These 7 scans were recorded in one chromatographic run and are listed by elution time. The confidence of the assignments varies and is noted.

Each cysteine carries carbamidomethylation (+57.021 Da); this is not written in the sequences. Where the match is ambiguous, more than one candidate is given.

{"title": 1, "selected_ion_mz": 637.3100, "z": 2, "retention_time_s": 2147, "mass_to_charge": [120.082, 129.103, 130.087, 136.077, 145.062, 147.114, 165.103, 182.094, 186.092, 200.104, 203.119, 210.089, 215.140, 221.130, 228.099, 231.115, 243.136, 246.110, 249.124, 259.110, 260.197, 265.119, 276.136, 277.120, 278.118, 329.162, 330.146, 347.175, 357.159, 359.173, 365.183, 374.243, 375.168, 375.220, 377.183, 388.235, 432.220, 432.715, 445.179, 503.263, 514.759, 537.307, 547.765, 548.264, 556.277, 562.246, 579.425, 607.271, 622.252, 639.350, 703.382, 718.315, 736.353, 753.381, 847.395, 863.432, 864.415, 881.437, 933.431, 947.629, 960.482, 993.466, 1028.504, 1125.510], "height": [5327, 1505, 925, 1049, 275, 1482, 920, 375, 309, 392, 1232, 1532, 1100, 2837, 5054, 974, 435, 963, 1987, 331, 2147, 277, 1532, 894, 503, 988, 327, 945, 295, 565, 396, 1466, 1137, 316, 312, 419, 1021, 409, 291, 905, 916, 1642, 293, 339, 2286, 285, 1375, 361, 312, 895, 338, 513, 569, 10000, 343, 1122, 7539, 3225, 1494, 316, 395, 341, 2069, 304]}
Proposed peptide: GSTFQN[Deamidated]TYNLK
Est. probability: 0.70
Alternative assignments: GSTFQNTYN[Deamidated]LK (prob. 0.30)
These differ only in where the modification sits.
Precursor neutral mass: 1272.605 Da
Assignments for the first candidate: y(1) = 147.114 | y(2) = 260.197 | y(3) = 374.243 | y(4) = 537.307 | y(6) = 753.381 | y(7) = 881.437 | y(8) = 1028.504 | y(8)++ = 514.759 | b(2) = 145.062 | b(3) = 246.110 | y(1)-H2O = 129.103 | y(1)-NH3 = 130.087 | y(6)-NH3 = 736.353 | y(7)-H2O = 863.432 | y(7)-NH3 = 864.415 | y(7)-H2O++ = 432.220 | y(7)-NH3++ = 432.715 | y(9)-H2O++ = 556.277 | b(3)-H2O = 228.099 | b(4)-H2O = 375.168 | internal-TF-CO = 221.130 | internal-TF-H2O = 231.115 | internal-TF = 249.124 | internal-TY = 265.119 | internal-FQ = 276.136 | internal-YN = 278.118 | internal-TFQ-H2O = 359.173 | internal-TFQ = 377.183 | Imm-F = 120.082 | Imm-Y = 136.077

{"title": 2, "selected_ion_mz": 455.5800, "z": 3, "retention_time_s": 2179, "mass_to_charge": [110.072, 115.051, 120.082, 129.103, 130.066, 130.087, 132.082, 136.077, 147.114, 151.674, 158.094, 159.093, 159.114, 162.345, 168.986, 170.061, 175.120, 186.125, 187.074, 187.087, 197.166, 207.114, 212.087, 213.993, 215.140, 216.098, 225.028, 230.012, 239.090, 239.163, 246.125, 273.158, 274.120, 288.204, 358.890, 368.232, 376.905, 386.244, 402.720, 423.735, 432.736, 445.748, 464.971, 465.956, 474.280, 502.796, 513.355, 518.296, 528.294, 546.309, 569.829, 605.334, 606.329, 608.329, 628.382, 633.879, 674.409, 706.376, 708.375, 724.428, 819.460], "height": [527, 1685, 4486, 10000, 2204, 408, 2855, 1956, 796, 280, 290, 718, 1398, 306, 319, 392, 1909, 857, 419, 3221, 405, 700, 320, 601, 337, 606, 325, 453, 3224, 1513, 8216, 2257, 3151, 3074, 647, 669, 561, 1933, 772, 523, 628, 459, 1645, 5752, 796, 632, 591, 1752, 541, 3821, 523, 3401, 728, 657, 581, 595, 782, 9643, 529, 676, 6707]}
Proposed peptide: SWSGKITSTEIR
Est. probability: 0.99
Alternative assignments: none in contention
PTMs: none
Error: +6.3 ppm
Explained intensity: 46%
Precursor neutral mass: 1363.718 Da
Assignments: y(1) = 175.120 | y(2) = 288.204 | y(4) = 518.296 | y(5) = 605.334 | y(6) = 706.376 | y(7) = 819.460 | y(8)++ = 474.280 | y(9)++ = 502.796 | y(10)++ = 546.309 | b(2) = 274.120 | y(1)-NH3 = 158.094 | a(2) = 246.125 | internal-GK = 186.125 | internal-IT = 215.140 | internal-SGK = 273.158 | internal-SGKI = 386.244 | Imm-W = 159.093

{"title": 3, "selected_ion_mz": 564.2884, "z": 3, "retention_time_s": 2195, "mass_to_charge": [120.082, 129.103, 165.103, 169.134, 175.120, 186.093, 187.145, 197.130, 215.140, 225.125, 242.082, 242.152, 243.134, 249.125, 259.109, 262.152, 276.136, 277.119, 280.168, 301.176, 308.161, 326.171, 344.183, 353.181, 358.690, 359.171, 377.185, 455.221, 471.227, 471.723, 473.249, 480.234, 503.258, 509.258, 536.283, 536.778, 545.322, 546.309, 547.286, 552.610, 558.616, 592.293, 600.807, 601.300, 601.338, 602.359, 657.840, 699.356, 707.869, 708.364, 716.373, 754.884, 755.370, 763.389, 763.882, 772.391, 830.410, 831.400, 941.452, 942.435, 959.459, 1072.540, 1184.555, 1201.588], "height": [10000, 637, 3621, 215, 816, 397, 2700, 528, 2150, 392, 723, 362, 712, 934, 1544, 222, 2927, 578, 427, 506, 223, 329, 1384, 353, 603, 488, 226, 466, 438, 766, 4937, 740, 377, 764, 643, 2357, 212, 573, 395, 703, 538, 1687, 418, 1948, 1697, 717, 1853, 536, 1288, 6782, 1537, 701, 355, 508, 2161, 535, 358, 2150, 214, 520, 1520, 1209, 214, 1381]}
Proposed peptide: FQTIELQN[Deamidated]DKPNSR
Est. probability: 0.98
Alternative assignments: none in contention
PTMs: deamidation on N8
Error: +6.6 ppm
Explained intensity: 78%
Precursor neutral mass: 1689.843 Da
Assignments: y(1) = 175.120 | y(2) = 262.152 | y(4) = 473.249 | y(5)++ = 301.176 | y(6) = 716.373 | y(6)++ = 358.690 | y(7) = 831.400 | y(8) = 959.459 | y(8)++ = 480.234 | y(9) = 1072.540 | y(9)++ = 536.778 | y(10) = 1201.588 | y(10)++ = 601.300 | y(11)++ = 657.840 | y(12)++ = 708.364 | y(13)++ = 772.391 | b(2) = 276.136 | b(3) = 377.185 | y(8)-H2O = 941.452 | y(8)-NH3 = 942.435 | y(8)-H2O++ = 471.227 | y(8)-NH3++ = 471.723 | y(10)-NH3 = 1184.555 | y(10)-H2O++ = 592.293 | y(12)-H2O++ = 699.356 | y(13)-H2O++ = 763.389 | y(13)-NH3++ = 763.882 | b(2)-NH3 = 259.109 | b(3)-H2O = 359.171 | b(10)-H2O++ = 600.807 | precursor-NH3+++ = 558.616 | internal-TI-CO = 187.145 | internal-TI-H2O = 197.130 | internal-TI = 215.140 | internal-IE-H2O = 225.125 | internal-LQ = 242.152 | internal-IE = 243.134 | internal-TIE-H2O = 326.171 | internal-TIE = 344.183 | Imm-F = 120.082

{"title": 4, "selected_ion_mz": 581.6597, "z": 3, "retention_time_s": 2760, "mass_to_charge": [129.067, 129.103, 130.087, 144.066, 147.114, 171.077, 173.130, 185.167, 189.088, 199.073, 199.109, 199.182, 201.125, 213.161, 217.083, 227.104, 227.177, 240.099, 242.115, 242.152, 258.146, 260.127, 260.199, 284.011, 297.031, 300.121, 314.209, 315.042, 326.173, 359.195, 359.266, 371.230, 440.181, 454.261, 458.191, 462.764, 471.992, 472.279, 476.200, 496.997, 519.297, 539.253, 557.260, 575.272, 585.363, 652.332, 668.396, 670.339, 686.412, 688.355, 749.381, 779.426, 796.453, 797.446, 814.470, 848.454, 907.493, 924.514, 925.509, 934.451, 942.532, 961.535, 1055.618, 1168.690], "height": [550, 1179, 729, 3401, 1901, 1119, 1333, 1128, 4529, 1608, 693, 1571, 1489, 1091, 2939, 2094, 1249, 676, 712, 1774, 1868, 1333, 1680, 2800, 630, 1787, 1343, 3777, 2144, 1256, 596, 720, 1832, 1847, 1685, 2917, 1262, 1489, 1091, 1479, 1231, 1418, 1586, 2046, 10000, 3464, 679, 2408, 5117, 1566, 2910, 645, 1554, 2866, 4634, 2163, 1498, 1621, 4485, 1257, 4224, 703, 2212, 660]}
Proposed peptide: DTTSAVLIQQTPEVIK
Est. probability: 0.99
Alternative assignments: none in contention
PTMs: none
Error: +6.4 ppm
Explained intensity: 68%
Precursor neutral mass: 1741.957 Da
Assignments: y(1) = 147.114 | y(2) = 260.199 | y(3) = 359.266 | y(5) = 585.363 | y(6) = 686.412 | y(7) = 814.470 | y(8) = 942.532 | y(9) = 1055.618 | y(10) = 1168.690 | b(2) = 217.083 | b(5) = 476.200 | b(6) = 575.272 | b(7) = 688.355 | y(1)-H2O = 129.103 | y(1)-NH3 = 130.087 | y(6)-H2O = 668.396 | y(7)-H2O = 796.453 | y(7)-NH3 = 797.446 | y(8)-H2O = 924.514 | y(8)-NH3 = 925.509 | y(8)-H2O++ = 462.764 | b(2)-H2O = 199.073 | b(3)-H2O = 300.121 | b(5)-H2O = 458.191 | b(6)-H2O = 557.260 | b(7)-H2O = 670.339 | a(2) = 189.088 | internal-VL-CO = 185.167 | internal-TP = 199.109 | internal-LI-CO = 199.182 | internal-VL = 213.161 | internal-PE = 227.104 | internal-LI = 227.177 | internal-TSA-H2O = 242.115 | internal-IQ = 242.152 | internal-SAV = 258.146 | internal-TSA = 260.127 | internal-PEV = 326.173 | internal-TSAV = 359.195 | internal-SAVL = 371.230

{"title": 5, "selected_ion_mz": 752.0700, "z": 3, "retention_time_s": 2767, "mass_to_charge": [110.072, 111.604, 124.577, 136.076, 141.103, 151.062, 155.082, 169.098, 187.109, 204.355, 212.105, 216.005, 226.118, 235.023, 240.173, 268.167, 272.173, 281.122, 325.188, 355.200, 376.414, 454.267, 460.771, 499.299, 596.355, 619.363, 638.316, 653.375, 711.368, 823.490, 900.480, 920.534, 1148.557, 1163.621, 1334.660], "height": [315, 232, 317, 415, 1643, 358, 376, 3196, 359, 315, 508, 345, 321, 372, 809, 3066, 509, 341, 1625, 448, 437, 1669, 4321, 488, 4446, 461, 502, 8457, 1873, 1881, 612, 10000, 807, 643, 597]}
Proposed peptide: VSPGLPSPNLEN[Deamidated]GAPAVGPVQPR
Est. probability: 0.90
Alternative assignments: none in contention
PTMs: deamidation on N12
Error: +5.7 ppm
Explained intensity: 78%
Precursor neutral mass: 2253.188 Da
Assignments: y(2) = 272.173 | y(4) = 499.299 | y(5) = 596.355 | y(6) = 653.375 | y(9) = 920.534 | y(9)++ = 460.771 | y(12) = 1163.621 | b(2) = 187.109 | b(5) = 454.267 | b(14) = 1334.660 | y(13)-NH3++ = 638.316 | b(2)-H2O = 169.098 | internal-PG = 155.082 | internal-PN = 212.105 | internal-QP = 226.118 | internal-PGL = 268.167 | internal-PNL = 325.188 | internal-SPGL = 355.200

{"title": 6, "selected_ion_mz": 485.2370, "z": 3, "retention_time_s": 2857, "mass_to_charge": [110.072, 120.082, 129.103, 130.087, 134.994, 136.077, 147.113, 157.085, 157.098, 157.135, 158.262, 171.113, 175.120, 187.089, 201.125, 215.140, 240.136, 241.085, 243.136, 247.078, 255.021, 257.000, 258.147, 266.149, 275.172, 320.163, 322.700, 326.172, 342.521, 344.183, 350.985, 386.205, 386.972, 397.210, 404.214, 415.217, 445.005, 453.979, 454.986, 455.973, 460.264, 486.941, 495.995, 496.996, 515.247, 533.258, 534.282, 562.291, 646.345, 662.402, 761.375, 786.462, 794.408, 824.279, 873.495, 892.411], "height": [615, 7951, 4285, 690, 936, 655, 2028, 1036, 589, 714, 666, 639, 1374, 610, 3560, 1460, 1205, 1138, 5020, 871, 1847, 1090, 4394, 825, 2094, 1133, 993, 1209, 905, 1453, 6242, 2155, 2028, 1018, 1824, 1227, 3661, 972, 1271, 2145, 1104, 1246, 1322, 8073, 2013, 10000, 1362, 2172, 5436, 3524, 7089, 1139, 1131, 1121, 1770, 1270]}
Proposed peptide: IETAFMDIEEQK
Est. probability: 0.99
Alternative assignments: none in contention
PTMs: none
Error: +5.9 ppm
Explained intensity: 54%
Precursor neutral mass: 1452.689 Da
Assignments: y(1) = 147.113 | y(2) = 275.172 | y(3) = 404.214 | y(4) = 533.258 | y(5) = 646.345 | y(6) = 761.375 | y(7) = 892.411 | b(2) = 243.136 | b(3) = 344.183 | b(4) = 415.217 | b(5) = 562.291 | y(1)-H2O = 129.103 | y(1)-NH3 = 130.087 | y(2)-NH3 = 258.147 | y(3)-H2O = 386.205 | y(4)-H2O = 515.247 | b(3)-H2O = 326.172 | b(4)-H2O = 397.210 | a(2) = 215.140 | internal-MD = 247.078 | internal-TAF = 320.163 | Imm-F = 120.082

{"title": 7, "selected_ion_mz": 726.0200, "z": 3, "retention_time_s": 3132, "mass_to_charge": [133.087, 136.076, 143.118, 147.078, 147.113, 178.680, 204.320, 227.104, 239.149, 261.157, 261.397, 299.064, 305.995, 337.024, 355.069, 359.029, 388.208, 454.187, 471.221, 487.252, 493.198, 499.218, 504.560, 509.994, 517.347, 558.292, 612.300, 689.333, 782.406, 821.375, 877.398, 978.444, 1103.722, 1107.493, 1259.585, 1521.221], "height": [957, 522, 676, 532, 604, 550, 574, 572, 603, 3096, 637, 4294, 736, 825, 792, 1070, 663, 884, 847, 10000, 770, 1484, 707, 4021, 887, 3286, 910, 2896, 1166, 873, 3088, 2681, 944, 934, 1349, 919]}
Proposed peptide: SSPGTQDLLGIQ[Deamidated]TGMMAPENK
Est. probability: 0.70
Alternative assignments: SSPGTQDLLGIQTGMMAPENK picked at isotope +1 (prob. 0.15); SSPGTQ[Deamidated]DLLGIQTGMMAPENK (prob. 0.05)
Precursor neutral mass: 2175.038 Da
Assignments for the first candidate: y(1) = 147.113 | y(2) = 261.157 | y(4) = 487.252 | y(5) = 558.292 | y(6) = 689.333 | y(8) = 877.398 | y(9) = 978.444 | y(10) = 1107.493 | y(12)-H2O = 1259.585 | a(2) = 147.078 | internal-PE = 227.104 | internal-PGTQD = 499.218 | internal-PGTQDL = 612.300

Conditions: The sample analysed here came from Homo sapiens. Cleaved with trypsin. Fragmentation was done with HCD.